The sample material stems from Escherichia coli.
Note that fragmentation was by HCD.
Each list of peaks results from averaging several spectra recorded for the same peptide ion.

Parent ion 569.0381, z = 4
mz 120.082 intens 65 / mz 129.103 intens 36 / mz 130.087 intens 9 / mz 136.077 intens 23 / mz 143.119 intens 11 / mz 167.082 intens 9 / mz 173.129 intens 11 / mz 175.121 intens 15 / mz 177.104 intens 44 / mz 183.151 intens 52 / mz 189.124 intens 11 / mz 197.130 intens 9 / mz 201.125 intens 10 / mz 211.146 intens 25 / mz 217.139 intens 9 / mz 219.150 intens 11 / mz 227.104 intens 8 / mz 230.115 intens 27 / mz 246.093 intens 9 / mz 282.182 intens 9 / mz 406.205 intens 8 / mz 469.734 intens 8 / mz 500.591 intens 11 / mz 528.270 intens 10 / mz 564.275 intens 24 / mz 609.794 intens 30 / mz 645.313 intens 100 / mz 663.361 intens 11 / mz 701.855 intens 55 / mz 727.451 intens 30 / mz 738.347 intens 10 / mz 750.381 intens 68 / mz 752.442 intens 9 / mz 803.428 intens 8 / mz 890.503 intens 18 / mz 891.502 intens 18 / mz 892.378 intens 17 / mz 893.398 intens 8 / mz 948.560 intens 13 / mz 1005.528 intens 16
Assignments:
136.077  imm(Y)
175.121  y1
727.451  y6
890.503  y7
891.502  y7+i
First choice: E[Glu->pyro-Glu]MLLDAMENPEKYPQLTIR - 60% or another sequence or form - 40%